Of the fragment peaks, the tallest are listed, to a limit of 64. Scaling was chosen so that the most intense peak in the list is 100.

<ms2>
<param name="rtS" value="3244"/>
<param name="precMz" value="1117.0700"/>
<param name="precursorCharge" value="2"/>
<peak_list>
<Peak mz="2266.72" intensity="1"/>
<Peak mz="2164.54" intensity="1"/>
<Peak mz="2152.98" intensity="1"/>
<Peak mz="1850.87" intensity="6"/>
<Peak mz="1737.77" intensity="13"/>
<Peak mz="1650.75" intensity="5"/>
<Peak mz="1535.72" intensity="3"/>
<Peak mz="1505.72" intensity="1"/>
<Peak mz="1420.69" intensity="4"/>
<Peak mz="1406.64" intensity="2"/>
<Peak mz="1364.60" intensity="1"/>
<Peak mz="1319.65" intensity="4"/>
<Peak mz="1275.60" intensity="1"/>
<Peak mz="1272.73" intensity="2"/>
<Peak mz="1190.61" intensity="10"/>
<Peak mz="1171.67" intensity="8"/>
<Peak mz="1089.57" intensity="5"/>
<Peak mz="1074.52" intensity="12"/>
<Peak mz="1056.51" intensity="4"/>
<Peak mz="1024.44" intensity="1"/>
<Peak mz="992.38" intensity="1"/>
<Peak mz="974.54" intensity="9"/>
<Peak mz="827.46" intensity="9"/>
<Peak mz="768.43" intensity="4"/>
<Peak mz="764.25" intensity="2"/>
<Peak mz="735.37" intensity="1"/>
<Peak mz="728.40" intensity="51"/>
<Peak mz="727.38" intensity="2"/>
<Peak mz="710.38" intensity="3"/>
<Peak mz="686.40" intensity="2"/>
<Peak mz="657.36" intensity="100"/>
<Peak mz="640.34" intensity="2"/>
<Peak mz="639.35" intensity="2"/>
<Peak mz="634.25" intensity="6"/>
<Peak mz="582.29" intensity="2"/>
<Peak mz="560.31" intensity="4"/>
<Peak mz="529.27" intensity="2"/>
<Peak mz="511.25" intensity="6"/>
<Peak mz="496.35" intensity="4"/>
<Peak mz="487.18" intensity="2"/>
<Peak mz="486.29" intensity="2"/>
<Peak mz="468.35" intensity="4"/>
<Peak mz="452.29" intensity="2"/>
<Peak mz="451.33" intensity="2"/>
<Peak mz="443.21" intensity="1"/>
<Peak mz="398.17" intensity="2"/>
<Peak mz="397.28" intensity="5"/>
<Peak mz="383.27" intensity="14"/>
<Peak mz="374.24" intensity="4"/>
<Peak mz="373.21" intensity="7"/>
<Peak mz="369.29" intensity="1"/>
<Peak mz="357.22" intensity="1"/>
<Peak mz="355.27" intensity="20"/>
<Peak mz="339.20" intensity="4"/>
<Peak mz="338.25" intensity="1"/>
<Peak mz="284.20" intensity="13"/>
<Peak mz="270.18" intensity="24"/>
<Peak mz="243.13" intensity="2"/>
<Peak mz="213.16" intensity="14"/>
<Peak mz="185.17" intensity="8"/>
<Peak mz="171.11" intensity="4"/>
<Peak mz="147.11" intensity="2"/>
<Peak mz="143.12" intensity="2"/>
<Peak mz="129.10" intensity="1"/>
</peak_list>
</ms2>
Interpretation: VLGILSDDTETDFVAPGENLK
Reliability: firm, 99%
Alternatives: none
PTMs: none
Molecular formula: C98H157N23O36
Mass error: +4.2 ppm
Intensity explained: 81%
Measured neutral mass: 2232.125 Da
Order taken from the database: V1-L2, G17-E18, N19-L20
Fragment matches: 657.36: y6 | 728.40: y7 | 270.18: b3 | 355.27: a4 | 213.16: b2 | 383.27: b4 | 1737.77: y16 | 284.20: internal LGI | 1190.61: y11 | 827.46: y8 | 974.54: y9 | 185.17: a2 | 511.25: internal PGENL | 1850.87: y17 | 1650.75: y15 | 1089.57: y10 | 397.28: internal LGIL | 1319.65: y12 | 374.24: y3 | 468.35: a5 | 560.31: y5 | 496.35: b5 | 1420.69: y13 | 171.11: internal LG | 710.38: y7-H2O | 1535.72: y14 | 398.17: internal PGEN | 639.35: y6-H2O | 143.12: internal LG-CO | 147.11: y1 | 357.22: y3-NH3 | 129.10: y1-H2O

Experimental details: Organism(s): Homo sapiens. Note that fragmentation was by HCD.